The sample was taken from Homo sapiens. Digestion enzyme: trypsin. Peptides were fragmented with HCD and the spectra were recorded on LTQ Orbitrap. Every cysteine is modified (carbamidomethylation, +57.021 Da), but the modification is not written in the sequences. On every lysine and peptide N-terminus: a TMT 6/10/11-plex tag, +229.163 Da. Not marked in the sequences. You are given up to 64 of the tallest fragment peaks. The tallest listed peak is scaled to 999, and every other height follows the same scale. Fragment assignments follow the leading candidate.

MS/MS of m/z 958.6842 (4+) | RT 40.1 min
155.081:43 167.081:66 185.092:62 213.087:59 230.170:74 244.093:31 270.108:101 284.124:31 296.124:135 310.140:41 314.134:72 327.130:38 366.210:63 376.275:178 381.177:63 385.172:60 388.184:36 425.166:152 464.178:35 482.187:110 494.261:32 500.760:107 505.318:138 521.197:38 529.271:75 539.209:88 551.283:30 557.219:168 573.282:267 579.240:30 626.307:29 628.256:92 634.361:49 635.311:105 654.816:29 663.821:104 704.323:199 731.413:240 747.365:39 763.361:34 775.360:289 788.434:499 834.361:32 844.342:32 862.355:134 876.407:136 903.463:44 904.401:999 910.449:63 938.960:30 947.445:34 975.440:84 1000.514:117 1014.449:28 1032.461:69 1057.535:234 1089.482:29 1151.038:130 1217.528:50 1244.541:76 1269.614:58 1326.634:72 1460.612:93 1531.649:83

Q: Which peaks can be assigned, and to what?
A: 376.275 (y1) | 505.318 (y2) | 634.361 (y3) | 731.413 (y4) | 366.210 (y4^2) | 788.434 (y5) | 903.463 (y6) | 1000.514 (y7) | 500.760 (y7^2) | 1057.535 (y8) | 529.271 (y8^2) | 1269.614 (y10) | 635.311 (y10^2) | 1326.634 (y11) | 663.821 (y11^2) | 910.449 (y16^2) | 938.960 (y17^2) | 1151.038 (y21^2) | 573.282 (b5) | 704.323 (b6) | 775.360 (b7) | 904.401 (b8) | 1217.528 (b11) | 1460.612 (b14) | 1531.649 (b15) | 626.307 (y10-18^2) | 654.816 (y11-18^2) | 747.365 (a7) | 876.407 (a8) | 155.081 (internal GP) | 167.081 (internal PS-18) | 185.092 (internal PS) | 213.087 (internal PD) | 244.093 (internal AGD) | 270.108 (internal DGP) | 284.124 (internal DAP) | 296.124 (internal EPS-18) | 310.140 (internal PPD) | 314.134 (internal EPS) | 327.130 (internal GPDG) | 381.177 (internal DAPP) | 385.172 (internal AEPS) | 425.166 (internal PPDD) | 482.187 (internal PPDDG) | 494.261 (internal PPGEL) | 539.209 (internal PDGPDG) | 551.283 (internal PPGELG) | 557.219 (internal PSEAGD) | 579.240 (internal PPDDGP) | 230.170 (cleaved tag)

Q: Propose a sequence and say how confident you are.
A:
- GGGGDMAEPSEAGDAPPDDGPPGELGPDGPDGPEEK [99%]

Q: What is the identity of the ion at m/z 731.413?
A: You are looking at y4 at m/z 731.413, which corresponds to the last 4 residues (PEEK), charge 1+.

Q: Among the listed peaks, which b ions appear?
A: b5, b6, b7, b8, b11, b14 and b15.

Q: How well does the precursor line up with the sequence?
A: From the calculated m/z, 958.6849, an error of -0.8 ppm follows.